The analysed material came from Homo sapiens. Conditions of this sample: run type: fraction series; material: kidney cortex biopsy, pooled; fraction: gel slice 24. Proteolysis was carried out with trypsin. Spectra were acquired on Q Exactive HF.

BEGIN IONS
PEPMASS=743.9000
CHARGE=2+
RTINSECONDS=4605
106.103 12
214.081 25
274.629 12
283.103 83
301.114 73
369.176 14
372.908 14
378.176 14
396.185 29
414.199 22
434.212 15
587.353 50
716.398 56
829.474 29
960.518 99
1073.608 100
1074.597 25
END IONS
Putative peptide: [+42.0106]-GNSIIMLEALERV
Chance of being right: 90%
Next best: nothing close
Modifications: acetylation on the N-terminus
Chemical formula: C64H111N17O21S
Calculated mass: 1485.7861 Da
Error: -0.4 ppm
Matched intensity: 84%
Cleavages seen: 7 of 12
Precursor neutral mass: 1485.785 Da
Residues the ladder does not order: G1-N2, A9-V13
Peak labels:
b2	214.081
b3-H2O	283.103
b3	301.114
b4-H2O	396.185
b4	414.199
y5	587.353
y6	716.398
y7	829.474
y8	960.518
y9	1073.608